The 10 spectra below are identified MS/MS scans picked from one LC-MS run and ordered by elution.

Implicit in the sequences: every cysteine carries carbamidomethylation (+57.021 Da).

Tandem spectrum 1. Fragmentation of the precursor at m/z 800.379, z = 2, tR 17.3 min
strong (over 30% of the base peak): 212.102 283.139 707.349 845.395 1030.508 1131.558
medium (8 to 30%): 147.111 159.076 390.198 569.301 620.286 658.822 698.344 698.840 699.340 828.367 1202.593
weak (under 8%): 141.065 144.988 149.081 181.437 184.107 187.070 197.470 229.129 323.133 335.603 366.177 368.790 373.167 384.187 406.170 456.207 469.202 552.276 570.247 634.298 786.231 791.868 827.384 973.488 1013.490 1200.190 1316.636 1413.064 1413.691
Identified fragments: 147.11 is y1, 159.08 is a2, 184.11 is int PN-CO, 187.07 is b2, 212.10 is int PN, 283.14 is int PNA, 373.17 is y3-NH3, 384.19 is int PNAT, 390.20 is y3, 456.21 is int PQTE, 469.20 is b5, 569.30 is int PNATGK, 570.25 is b6, 620.29 is y5, 658.82 is y12++, 698.34 is y13-H2O++, 698.84 is y13-NH3++, 699.34 is y13-NH3++ isotope, 707.35 is y13++, 791.87 is parent-NH3++, 827.38 is y7-H2O, 828.37 is y7-NH3, 845.40 is y7, 973.49 is y8, 1013.49 is y9-NH3, 1030.51 is y9, 1131.56 is y10, 1202.59 is y11, 1316.64 is y12, 1413.69 is y13
Sequence: GEPNATGKPQTENEK (confidence 0.99)
Monoisotopic mass: 1598.7536 Da
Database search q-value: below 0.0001
Taxon: Flavobacterium johnsoniae
Precursor neutral mass: 1598.743 Da

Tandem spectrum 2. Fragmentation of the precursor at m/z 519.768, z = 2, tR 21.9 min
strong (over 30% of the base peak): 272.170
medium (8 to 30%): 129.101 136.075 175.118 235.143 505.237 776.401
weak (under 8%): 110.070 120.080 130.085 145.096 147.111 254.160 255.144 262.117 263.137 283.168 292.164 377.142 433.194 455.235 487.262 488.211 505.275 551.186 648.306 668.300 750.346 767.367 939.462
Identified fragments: 120.08 is immonium F, 136.08 is immonium Y, 175.12 is y1, 235.14 is a2, 254.16 is y2-H2O, 255.14 is y2-NH3, 262.12 is int NF, 263.14 is b2, 272.17 is y2, 292.16 is int YK, 377.14 is int NFD, 487.26 is b4-H2O, 505.24 is int KNFD, 505.28 is b4, 648.31 is y5, 750.35 is b6-NH3, 767.37 is b6, 776.40 is y6, 939.46 is y7
Sequence: VYKNFDPR (confidence 0.99)
Monoisotopic mass: 1037.5294 Da
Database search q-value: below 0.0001
Taxon: Flavobacterium johnsoniae
Precursor neutral mass: 1037.521 Da

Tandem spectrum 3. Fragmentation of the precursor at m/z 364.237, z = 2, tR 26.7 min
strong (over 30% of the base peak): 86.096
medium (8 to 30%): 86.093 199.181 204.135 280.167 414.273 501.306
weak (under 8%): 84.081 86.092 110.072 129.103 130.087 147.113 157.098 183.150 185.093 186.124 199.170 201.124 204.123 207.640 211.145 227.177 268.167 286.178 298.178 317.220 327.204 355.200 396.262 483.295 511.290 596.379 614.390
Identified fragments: 84.08 is immonium K-NH3, 86.10 is immonium L/I, 129.10 is y1-H2O, 130.09 is y1-NH3, 147.11 is y1, 157.10 is int SP-CO, 183.15 is int PI-CO, 185.09 is int SP, 186.12 is y2-H2O, 199.18 is a2, 201.12 is int LS, 204.14 is y2, 207.64 is y4++, 211.15 is int PI, 227.18 is b2, 268.17 is int PIG, 280.17 is int LSP-H2O, 298.18 is int LSP, 317.22 is y3, 355.20 is int SPIG, 396.26 is y4-H2O, 414.27 is y4, 483.30 is y5-H2O, 501.31 is y5, 596.38 is y6-H2O, 614.39 is y6
Sequence: ILSPIGK (confidence 0.99)
Monoisotopic mass: 726.4640 Da
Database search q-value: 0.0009
Taxon: Flavobacterium johnsoniae
Precursor neutral mass: 726.459 Da

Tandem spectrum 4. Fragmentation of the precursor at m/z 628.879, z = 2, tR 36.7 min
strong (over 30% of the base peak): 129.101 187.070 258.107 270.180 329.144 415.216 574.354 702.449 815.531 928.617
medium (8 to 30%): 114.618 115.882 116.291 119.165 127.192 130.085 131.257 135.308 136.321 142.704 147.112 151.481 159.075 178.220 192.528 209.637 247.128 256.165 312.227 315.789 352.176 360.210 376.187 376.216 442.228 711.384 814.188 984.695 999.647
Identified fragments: 129.10 is y1-H2O, 130.09 is y1-NH3, 147.11 is y1, 159.08 is a2, 187.07 is b2, 256.17 is int AAL, 258.11 is b3, 270.18 is int VVA, 329.14 is b4, 376.22 is y4, 442.23 is b5, 574.35 is y6, 702.45 is y7, 815.53 is y8, 928.62 is y9, 999.65 is y10
Sequence: DAAALLKVVASAK (confidence 0.99)
Monoisotopic mass: 1255.7500 Da
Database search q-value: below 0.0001
Taxon: Flavobacterium johnsoniae
Precursor neutral mass: 1255.743 Da

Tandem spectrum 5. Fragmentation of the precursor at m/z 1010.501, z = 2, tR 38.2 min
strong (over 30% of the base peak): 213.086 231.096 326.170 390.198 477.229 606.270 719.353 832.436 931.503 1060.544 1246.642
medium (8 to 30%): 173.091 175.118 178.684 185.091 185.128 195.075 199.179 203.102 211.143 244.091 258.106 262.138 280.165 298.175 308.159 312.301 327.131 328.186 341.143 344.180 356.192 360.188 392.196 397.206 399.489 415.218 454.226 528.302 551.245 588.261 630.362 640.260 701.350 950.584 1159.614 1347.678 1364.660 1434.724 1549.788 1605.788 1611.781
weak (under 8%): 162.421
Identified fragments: 185.13 is int IA, 203.10 is a2, 213.09 is b2-H2O, 231.10 is b2, 244.09 is int GAD, 262.14 is y2, 326.17 is b3-H2O, 328.19 is int VEV, 344.18 is b3, 356.19 is int IAGN, 390.20 is y4, 397.21 is b4-H2O, 415.22 is b4, 454.23 is b5-H2O, 477.23 is y5, 588.26 is y6-H2O, 606.27 is y6, 719.35 is y7, 832.44 is y8, 931.50 is y9, 1060.54 is y10, 1159.61 is y11, 1246.64 is y12, 1434.72 is y14, 1605.79 is y16
Sequence: ETIAGNSTSVEVLLESGADK (confidence 0.99)
Monoisotopic mass: 2019.0008 Da
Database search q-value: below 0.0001
Taxon: Flavobacterium johnsoniae
Precursor neutral mass: 2018.987 Da

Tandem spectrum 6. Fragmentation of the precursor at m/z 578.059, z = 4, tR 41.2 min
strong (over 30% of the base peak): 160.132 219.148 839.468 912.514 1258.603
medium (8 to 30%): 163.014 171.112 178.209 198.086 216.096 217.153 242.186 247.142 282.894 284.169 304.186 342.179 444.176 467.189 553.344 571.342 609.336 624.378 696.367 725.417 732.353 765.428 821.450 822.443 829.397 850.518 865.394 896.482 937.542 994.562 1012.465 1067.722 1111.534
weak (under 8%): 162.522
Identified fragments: 219.15 is a2, 247.14 is b2, 284.17 is y2, 553.34 is y5, 624.38 is y6, 821.45 is y8-H2O, 822.44 is y8-NH3, 839.47 is y8, 1111.53 is b9, 1258.60 is b10
Sequence: VFEIEHQIDFVINTAGVLHK (confidence 0.90)
Monoisotopic mass: 2308.2216 Da
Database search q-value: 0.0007
Taxon: Flavobacterium johnsoniae
Precursor neutral mass: 2308.207 Da

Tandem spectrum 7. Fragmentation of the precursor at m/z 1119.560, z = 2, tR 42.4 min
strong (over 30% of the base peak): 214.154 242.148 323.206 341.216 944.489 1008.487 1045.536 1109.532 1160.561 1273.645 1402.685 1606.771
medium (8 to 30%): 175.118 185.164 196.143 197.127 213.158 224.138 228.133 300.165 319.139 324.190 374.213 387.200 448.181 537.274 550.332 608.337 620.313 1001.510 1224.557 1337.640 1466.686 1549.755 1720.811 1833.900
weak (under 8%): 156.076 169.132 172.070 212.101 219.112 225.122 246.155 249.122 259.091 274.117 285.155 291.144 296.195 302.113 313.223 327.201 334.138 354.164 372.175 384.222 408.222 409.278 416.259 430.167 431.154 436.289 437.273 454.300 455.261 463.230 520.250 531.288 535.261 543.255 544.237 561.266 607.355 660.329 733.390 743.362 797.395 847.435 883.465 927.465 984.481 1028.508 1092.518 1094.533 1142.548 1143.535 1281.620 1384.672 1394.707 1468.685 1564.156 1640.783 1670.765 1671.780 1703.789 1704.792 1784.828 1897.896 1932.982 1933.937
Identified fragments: 172.07 is int NG, 175.12 is y1, 185.16 is int IV-CO, 212.10 is int PN, 213.16 is int IV, 214.15 is a2, 224.14 is b2-H2O, 225.12 is b2-NH3, 228.13 is int IN, 242.15 is b2, 246.16 is y2, 285.16 is int ING, 313.22 is a3, 319.14 is int NGF, 323.21 is b3-H2O, 324.19 is b3-NH3, 327.20 is int VIN, 334.14 is int GFE, 341.22 is b3, 374.21 is y3, 384.22 is int VING, 436.29 is b4-H2O, 437.27 is b4-NH3, 448.18 is int NGFE, 454.30 is b4, 520.25 is y4-NH3, 537.27 is y4, 550.33 is b5-H2O, 607.36 is b6-H2O, 608.34 is b6-NH3, 620.31 is y5-CH4SO, 733.39 is y6-CH4SO, 797.40 is y6, 847.44 is y7-CH4SO, 883.47 is b8-H2O, 944.49 is y8-CH4SO, 1008.49 is y8, 1045.54 is y9-CH4SO, 1092.52 is y9-NH3, 1109.53 is y9, 1160.56 is y10-CH4SO, 1224.56 is y10, 1273.65 is y11-CH4SO, 1337.64 is y11, 1402.69 is y12-CH4SO, 1466.69 is y12, 1549.76 is y13-CH4SO, 1606.77 is y14-CH4SO, 1670.77 is y14, 1671.78 is y14 isotope, 1720.81 is y15-CH4SO, 1784.83 is y15, 1833.90 is y16-CH4SO, 1897.90 is y16
Sequence: QIVINGFEIDTPNLM(+15.99)YQAR (confidence 0.99)
Monoisotopic mass: 2237.1151 Da
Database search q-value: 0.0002
Taxon: Flavobacterium johnsoniae
Precursor neutral mass: 2237.105 Da

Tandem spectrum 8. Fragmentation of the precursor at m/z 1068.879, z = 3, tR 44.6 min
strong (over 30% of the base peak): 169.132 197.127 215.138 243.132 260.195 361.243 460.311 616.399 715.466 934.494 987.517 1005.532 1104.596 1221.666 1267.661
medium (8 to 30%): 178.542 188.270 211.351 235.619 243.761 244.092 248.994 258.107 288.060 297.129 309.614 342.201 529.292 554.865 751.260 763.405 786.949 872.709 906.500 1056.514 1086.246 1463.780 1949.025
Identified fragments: 169.13 is int PV-CO, 197.13 is int PV, 215.14 is a2, 243.13 is b2, 244.09 is int QD, 260.20 is y2, 342.20 is b3, 361.24 is y3, 460.31 is y4, 616.40 is y6, 715.47 is y7, 906.50 is a8, 934.49 is b8, 987.52 is b9-H2O, 1005.53 is b9, 1104.60 is b10, 1221.67 is y11, 1267.66 is b11, 1463.78 is b13
Sequence: ELVVQDLHAVYPVYNENYDDIVGVVTLK (confidence 0.90)
Monoisotopic mass: 3203.6390 Da
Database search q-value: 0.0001
Taxon: Flavobacterium johnsoniae
Precursor neutral mass: 3203.615 Da

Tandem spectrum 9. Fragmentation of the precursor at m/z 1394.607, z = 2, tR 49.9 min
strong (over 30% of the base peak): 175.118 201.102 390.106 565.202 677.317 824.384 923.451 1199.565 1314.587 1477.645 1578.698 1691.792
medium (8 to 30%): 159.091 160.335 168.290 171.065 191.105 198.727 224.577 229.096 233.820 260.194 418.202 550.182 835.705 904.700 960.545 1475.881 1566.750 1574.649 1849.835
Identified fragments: 175.12 is y1, 390.11 is int CGGD, 418.20 is y3, 677.32 is y6, 824.38 is y7, 923.45 is y8, 1199.57 is y10, 1314.59 is y11, 1477.65 is y12, 1578.70 is y13, 1691.79 is y14, 1849.84 is y16
Sequence: LCGGDMGFTSALTYDFEVFSTAQDR (confidence 0.90)
Monoisotopic mass: 2787.2156 Da
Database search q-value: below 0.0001
Taxon: Flavobacterium johnsoniae
Precursor neutral mass: 2787.199 Da

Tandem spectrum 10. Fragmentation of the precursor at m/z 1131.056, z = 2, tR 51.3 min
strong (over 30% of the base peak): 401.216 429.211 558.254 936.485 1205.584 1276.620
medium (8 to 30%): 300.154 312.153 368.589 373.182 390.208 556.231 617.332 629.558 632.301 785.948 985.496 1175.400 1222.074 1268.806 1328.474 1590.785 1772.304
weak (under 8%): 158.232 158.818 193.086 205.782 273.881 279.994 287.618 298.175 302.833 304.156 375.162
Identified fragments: 300.15 is int GIE, 373.18 is y4-NH3, 390.21 is y4, 401.22 is a4, 429.21 is b4, 558.25 is b5, 617.33 is y6, 936.49 is y9, 985.50 is b9, 1205.58 is y12, 1276.62 is y13, 1590.79 is y16
Sequence: (-17.03)-QFGIEITNVAPGDFATNIASGR (confidence 0.90)
Monoisotopic mass: 2260.1124 Da
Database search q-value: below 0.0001
Taxon: Flavobacterium johnsoniae
Precursor neutral mass: 2260.097 Da

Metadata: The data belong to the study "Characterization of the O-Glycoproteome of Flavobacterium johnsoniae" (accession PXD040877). The sample was prepared from Flavobacterium johnsoniae UW101. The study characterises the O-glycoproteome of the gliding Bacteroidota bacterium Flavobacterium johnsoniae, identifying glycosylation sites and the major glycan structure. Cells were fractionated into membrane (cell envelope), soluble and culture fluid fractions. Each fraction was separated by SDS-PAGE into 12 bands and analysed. Conditions of this sample: strain: UW101; material: soluble fraction; extract: SDS-PAGE gel bands, trypsin digest. Proteolysis: trypsin. Instrument of acquisition: Orbitrap Fusion Lumos.